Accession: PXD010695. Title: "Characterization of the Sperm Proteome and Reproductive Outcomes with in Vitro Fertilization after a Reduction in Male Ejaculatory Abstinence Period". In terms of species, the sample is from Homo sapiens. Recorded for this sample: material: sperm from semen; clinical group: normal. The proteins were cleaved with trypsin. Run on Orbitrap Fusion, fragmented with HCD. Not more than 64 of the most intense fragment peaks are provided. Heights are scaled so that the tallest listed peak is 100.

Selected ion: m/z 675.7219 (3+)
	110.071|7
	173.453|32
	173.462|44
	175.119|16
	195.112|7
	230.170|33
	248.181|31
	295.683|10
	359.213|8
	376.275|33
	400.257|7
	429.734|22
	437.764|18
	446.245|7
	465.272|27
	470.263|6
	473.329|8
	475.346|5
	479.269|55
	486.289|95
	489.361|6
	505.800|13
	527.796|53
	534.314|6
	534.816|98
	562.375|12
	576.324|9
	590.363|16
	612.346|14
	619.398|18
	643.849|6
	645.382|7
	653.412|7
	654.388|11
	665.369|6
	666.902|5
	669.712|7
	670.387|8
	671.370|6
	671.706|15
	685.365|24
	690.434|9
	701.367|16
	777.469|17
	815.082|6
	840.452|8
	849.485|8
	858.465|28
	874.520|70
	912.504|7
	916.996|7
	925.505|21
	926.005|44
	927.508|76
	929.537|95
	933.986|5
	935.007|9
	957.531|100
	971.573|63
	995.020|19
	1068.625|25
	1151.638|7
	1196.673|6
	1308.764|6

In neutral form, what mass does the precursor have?
2024.144 Da, which is the difference m/z − 1.00728 multiplied by 3.

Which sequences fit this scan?
(+229.16)-RNPSSSVPPPSAGSVK(+229.16)
Posterior probability: 99%

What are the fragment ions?
957.531 [b(7)+], 534.816 [y(9)++], 929.537 [a(7)+], 486.289 [y(8)++], 874.520 [y(7)+], 971.573 [y(8)+], 479.269 [b(7)++], 527.796 [b(8)++], 376.275 [y(1)+], 230.170 [whole tag], 858.465 [b(6)+], 1068.625 [y(9)+], 429.734 [b(6)++], 619.398 [y(4)+], 437.764 [y(7)++], 777.469 [y(6)+], 562.375 [y(3)+], 690.434 [y(5)+], 576.324 [b(9)++], 840.452 [b(6)-H2O+], 669.712 [precursor-H2O+++], 195.112 [int. PP], 1151.638 [b(9)+], 470.263 [b(7)-H2O++], 475.346 [y(2)+]